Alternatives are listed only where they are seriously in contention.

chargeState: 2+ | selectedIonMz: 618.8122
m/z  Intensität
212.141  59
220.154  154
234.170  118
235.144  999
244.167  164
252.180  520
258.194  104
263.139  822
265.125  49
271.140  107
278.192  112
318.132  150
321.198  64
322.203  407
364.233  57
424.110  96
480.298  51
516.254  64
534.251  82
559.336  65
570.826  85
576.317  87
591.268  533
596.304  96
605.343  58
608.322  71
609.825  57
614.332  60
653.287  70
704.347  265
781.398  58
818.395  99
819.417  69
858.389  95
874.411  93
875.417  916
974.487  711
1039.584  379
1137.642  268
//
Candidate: no peptide assigned
Neutral mass: 1235.610 Da

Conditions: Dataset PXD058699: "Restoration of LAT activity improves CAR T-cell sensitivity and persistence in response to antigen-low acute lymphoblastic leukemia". Species sampled: Homo sapiens. Enzyme: trypsin. The experiment used Q Exactive HF-X as its mass spectrometer. Fragment peaks have been charge-reduced to 1+ wherever their charge could be determined.